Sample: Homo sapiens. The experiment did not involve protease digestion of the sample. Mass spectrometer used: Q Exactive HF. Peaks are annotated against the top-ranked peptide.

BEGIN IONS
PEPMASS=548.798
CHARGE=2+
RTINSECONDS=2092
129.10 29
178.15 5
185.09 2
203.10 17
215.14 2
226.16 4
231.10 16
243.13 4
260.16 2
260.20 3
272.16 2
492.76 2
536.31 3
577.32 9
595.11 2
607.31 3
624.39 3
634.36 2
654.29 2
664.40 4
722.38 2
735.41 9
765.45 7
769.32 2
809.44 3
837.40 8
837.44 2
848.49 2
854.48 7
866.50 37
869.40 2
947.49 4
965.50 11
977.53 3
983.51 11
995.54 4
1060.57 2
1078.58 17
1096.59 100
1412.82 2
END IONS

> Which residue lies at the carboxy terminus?
L/I, leucine or isoleucine.

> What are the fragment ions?
y2 (260.20); y4 (536.31); y5 (664.40); y6 (765.45); y7 (866.50); y8 (995.54); b2 (231.10); b7 (837.40); b8 (965.50); y7-H2O (848.49); y8-H2O (977.53); b8-H2O (947.49); a2 (203.10); parent (1096.59)

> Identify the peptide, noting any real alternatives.
TETTKFEKL
Probability: 99%

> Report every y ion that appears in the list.
y2, y4, y5, y6, y7 and y8.

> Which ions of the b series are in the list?
b2, b7 and b8.

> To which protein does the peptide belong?
Coiled-coil and C2 domain-containing protein 1A (CC2D1A, Q6P1N0), residues 604 to 612.